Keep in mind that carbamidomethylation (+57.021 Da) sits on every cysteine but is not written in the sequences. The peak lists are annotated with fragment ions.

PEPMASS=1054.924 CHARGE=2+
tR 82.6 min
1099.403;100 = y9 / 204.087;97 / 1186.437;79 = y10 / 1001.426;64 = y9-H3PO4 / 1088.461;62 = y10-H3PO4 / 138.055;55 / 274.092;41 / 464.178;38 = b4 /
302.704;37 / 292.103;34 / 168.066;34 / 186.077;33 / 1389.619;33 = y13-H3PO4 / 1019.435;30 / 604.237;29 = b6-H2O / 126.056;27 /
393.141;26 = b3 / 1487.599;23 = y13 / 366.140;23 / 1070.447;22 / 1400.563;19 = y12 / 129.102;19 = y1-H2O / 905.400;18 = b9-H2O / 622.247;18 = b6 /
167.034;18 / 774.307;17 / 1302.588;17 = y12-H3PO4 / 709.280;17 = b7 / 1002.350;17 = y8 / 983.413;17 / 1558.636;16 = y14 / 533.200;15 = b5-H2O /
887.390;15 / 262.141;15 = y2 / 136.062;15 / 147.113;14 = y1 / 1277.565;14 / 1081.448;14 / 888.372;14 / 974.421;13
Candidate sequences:
* DYNASASTISPPSS[+79.9663]MEEDK | favoured, 75%
* DYNASASTISPPS[+79.9663]SMEEDK | outside chance, 20%
The site of the modification is ambiguous.
Protein match: Microtubule-associated protein 1B (MAP1B, P46821)
Position in protein: 1199-1217
Protein's organism: Homo sapiens
Observed mass: 2107.833 Da

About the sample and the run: Organism of origin: Homo sapiens. Sample details: material: brain tissue, hippocampal formation; clinical group: Alzheimer's disease (Braak stage III-IV); extract: Fe(III)-IMAC phosphopeptide enrichment. Digested with trypsin. Run on Q Exactive HF, fragmented with HCD.